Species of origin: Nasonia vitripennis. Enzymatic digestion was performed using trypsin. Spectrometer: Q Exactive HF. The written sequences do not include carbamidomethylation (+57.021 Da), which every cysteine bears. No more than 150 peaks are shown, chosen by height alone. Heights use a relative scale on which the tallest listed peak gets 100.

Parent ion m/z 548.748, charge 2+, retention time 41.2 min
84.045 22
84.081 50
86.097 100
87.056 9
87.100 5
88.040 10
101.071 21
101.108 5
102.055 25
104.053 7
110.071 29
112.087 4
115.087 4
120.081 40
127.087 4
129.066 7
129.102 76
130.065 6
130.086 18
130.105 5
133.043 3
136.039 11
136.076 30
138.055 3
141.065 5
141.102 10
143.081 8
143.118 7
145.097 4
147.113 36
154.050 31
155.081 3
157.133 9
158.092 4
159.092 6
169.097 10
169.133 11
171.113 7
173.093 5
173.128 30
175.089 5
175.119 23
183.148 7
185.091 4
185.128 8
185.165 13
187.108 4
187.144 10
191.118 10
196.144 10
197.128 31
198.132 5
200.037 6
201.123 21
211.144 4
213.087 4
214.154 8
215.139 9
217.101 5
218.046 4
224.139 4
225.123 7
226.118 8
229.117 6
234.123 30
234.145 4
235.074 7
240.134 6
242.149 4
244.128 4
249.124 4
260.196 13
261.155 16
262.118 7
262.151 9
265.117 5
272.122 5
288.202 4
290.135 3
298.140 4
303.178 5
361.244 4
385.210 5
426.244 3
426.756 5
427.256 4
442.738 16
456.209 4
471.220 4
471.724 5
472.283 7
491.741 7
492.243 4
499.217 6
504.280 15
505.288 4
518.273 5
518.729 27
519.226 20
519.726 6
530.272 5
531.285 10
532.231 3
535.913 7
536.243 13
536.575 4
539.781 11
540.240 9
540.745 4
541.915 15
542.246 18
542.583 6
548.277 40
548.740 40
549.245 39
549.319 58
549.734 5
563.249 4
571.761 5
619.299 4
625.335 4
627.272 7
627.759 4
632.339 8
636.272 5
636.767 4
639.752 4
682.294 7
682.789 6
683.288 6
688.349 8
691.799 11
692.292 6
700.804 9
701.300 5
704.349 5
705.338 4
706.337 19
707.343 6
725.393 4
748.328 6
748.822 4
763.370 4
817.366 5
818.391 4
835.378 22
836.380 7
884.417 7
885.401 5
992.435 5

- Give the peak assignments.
  84.045 Imm-E-18 | 86.097 Imm-L/I | 87.056 a1 | 87.100 Imm-L/I+i | 88.040 Imm-D | 102.055 Imm-E | 112.087 Imm-R-17 | 120.081 Imm-F | 158.092 y1-17 | 175.119 y1 | 234.123 a2 | 244.128 y4-17^2 | 262.118 b2 | 262.151 y2 | 504.280 y4 | 505.288 y4+i | 540.240 prec-17^2 | 540.745 prec-17^2+i | 619.299 y5 | 706.337 y6 | 707.343 y6+i | 817.366 y7-18 | 835.378 y7 | 836.380 y7+i

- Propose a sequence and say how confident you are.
  NFESDLESR
Estimated probability: 0.98
Next best: -

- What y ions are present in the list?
  y1, y2, y4, y5, y6 and y7.

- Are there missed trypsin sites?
  No missed sites.